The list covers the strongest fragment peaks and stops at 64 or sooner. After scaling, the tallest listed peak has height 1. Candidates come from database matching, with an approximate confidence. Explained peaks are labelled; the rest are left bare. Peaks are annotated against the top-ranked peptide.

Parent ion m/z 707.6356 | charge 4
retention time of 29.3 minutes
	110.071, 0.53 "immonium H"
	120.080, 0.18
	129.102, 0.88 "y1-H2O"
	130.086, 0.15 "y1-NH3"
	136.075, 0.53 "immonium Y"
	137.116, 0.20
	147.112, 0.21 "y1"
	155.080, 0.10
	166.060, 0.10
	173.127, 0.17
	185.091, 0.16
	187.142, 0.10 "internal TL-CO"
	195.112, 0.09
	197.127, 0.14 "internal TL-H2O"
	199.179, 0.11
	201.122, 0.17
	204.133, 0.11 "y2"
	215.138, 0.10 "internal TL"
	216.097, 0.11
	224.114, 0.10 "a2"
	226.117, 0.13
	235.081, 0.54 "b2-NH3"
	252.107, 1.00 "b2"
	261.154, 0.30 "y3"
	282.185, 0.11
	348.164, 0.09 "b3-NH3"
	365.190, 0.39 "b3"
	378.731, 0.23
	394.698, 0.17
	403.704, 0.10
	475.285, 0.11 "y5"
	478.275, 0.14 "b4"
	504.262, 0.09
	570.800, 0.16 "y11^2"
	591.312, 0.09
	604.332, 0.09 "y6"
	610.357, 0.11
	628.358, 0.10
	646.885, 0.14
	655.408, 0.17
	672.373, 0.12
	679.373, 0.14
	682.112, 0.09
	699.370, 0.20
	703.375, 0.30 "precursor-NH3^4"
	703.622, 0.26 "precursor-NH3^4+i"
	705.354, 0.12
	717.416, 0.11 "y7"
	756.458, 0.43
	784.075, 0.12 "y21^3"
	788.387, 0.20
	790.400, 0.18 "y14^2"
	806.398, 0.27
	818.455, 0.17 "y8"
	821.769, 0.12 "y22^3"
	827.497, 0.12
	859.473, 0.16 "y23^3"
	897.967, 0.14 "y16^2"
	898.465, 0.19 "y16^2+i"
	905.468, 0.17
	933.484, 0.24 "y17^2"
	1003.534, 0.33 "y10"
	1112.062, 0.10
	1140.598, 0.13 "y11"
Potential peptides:
  NHIIKDQLASKYLYHGQTLETLGGK 99%
Modifications: none
Molecular formula: C127H203N35O38
Theoretical neutral mass: 2826.5028 Da
Matched intensity: 63%
Backbone bonds with an ion: 15 of 24
Protein match: Transforming growth factor-beta-induced protein ig-h3 (TGFBI, Q15582)
Location: 437-461
Protein's organism: Homo sapiens
Precursor neutral mass: 2826.513 Da
Residues the ladder does not order: N1-H2, K5-L8, S10-K11, Y12-Y14, G16-Q17, T21-L22

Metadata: The sample derives from Homo sapiens. Primary human proximal tubular epithelial cells treated with hormones; lysates mixed with heavy SILAC spike-in standard, digested, fractionated (about 9 fractions per sample), analysed by LC-MS/MS on a Q Exactive. Sample details: material: primary proximal tubular epithelial cells; method: SILAC spike-in (heavy reference), Q Exactive. Fragment ions were generated by HCD.